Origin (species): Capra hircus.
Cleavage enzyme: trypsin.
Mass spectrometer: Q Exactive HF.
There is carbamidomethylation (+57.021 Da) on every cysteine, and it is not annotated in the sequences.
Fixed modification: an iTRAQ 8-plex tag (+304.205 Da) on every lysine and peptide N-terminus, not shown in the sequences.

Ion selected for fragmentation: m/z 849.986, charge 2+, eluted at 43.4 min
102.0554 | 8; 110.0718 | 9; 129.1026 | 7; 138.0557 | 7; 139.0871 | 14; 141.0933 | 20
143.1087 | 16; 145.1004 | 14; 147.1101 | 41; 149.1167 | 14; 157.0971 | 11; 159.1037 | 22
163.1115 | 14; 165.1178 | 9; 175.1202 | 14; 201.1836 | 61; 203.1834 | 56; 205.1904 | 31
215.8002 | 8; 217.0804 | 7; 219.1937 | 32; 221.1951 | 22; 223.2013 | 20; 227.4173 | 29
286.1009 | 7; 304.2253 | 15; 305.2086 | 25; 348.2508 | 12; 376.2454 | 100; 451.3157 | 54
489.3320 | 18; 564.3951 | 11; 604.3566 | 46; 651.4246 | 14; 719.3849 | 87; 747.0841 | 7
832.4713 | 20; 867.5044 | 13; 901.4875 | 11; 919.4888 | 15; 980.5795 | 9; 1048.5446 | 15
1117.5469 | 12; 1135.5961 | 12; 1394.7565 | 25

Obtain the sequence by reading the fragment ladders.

Precursor m/z 849.986 at 2+ works out to 1697.957 Da neutral mass.

From a start of water plus a proton (19.018), the y ions read from the C-terminal end:
y1 451.3157: +432.2979 = K(+304.21)
y2 564.3951: +113.0794 = L/I
y3 651.4246: +87.0295 = S
y5 867.5044: +216.0798 = a gap that fits D + T, or E + S (order open)
y6 980.5795: +113.0751 = L/I
From: last y ion; to: whole peptide (MH+); difference: 718.39 = residues left unassigned

b ladder, starting at 1.007 for a proton, read from the N-terminus:
b1 376.2454: +375.2381 = A with the terminal +304.21
b2 489.3320: +113.0866 = L/I
b3 604.3566: +115.0246 = D
b4 719.3849: +115.0283 = D
b5 832.4713: +113.0864 = L/I
b6 919.4888: +87.0175 = S
b7 1048.5446: +129.0558 = E
b8 1135.5961: +87.0515 = S
What is left from the last b ion to MH+ less water: 545.36 = residues left unassigned

The spectrum matches ALDDISESIK, whose calculated mass is 1697.966 Da. These steps cannot tell L from I.

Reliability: 0.99
Peaks accounted for:
- 102.0554: imm. E
- 217.0804: int(SE)
- 305.2086: tag ion
- 348.2508: a1
- 376.2454: b1
- 451.3157: y1
- 489.3320: b2
- 564.3951: y2
- 604.3566: b3
- 651.4246: y3
- 719.3849: b4
- 832.4713: b5
- 867.5044: y5
- 901.4875: b6-H2O
- 919.4888: b6
- 980.5795: y6
- 1048.5446: b7
- 1117.5469: b8-H2O
- 1135.5961: b8